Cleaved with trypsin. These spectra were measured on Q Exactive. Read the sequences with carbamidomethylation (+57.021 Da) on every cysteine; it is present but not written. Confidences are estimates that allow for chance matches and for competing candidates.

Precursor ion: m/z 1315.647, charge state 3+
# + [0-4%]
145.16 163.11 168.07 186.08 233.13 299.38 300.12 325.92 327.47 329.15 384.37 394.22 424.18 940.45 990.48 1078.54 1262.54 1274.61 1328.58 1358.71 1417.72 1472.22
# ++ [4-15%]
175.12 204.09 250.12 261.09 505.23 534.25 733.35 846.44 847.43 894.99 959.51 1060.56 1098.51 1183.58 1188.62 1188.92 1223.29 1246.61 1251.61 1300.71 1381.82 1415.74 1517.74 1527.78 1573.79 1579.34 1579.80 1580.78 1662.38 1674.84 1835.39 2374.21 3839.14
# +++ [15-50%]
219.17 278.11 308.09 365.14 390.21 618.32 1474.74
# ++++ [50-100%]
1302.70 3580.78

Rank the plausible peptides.
NYSPYYNTIDDLKDQIVDLTVGN(+0.98)NKTLLDIDNTR, 85%; NYSPYYNTIDDLKDQIVDLTVGNN(+0.98)KTLLDIDNTR, 10%

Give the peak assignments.
175.12: y1, 390.21: y3, 505.23: y4, 618.32: y5, 733.35: y6, 846.44: y7, 959.51: y8, 1060.56: y9, 1302.70: y11, 1417.72: y12, 1474.74: y13, 1573.79: y14, 1674.84: y15, 3580.78: y31, 278.11: b2, 365.14: b3, 1835.39: b32^2, 261.09: b2-NH3, 250.12: a2, 424.18: int(PYY)

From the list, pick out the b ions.
b2, b3 and b32.

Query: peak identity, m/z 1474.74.
m/z 1474.74 is assigned as y13, that is, the last 13 residues (GNNKTLLDIDNTR), charge 1+.